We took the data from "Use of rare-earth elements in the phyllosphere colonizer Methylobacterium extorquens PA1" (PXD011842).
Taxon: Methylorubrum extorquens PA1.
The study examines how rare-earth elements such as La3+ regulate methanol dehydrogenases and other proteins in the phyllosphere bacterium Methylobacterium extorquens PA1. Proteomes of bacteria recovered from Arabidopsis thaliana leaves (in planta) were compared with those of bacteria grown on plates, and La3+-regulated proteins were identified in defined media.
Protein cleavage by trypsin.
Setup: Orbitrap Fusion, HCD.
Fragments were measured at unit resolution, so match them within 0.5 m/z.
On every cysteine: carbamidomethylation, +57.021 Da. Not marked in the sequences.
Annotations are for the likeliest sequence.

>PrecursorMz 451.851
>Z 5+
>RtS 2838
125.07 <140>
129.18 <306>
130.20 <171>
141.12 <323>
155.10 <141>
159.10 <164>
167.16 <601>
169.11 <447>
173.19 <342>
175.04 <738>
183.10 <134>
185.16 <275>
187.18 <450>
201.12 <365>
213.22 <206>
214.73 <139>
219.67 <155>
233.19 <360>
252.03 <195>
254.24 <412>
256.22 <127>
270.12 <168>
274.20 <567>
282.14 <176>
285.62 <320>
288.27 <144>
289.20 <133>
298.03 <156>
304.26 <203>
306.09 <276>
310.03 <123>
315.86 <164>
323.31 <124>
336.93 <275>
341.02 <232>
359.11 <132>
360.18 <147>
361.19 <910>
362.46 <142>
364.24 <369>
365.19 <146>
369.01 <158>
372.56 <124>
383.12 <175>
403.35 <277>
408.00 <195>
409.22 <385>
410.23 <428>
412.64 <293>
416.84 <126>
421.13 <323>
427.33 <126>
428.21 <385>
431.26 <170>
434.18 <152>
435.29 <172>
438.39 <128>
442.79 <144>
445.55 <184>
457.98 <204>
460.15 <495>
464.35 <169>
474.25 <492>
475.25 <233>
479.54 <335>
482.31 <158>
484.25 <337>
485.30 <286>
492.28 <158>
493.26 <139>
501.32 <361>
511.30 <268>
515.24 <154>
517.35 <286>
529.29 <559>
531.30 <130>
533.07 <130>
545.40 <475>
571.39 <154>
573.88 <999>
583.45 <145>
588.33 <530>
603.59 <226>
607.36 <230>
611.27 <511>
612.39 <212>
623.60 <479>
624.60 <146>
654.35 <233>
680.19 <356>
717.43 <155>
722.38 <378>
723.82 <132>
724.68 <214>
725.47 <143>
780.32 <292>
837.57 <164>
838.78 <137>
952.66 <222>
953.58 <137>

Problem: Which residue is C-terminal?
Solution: R = arginine.

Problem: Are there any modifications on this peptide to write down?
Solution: Nope.

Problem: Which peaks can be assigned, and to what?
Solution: 175.04 [y1]; 274.20 [y2]; 403.35 [y3]; 474.25 [y4]; 611.27 [y5]; 837.57 [y7]; 545.40 [y9 2+]; 573.88 [y10 2+]; 623.60 [y11 2+]; 680.19 [y12 2+]; 254.24 [b2]; 428.21 [b4]; 214.73 [b4 2+]; 529.29 [b5]; 129.18 [a1]; 612.39 [y5 M+1]

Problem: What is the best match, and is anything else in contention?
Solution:
1. RPSSTPATVLVGHDLIHAEVR (0.99)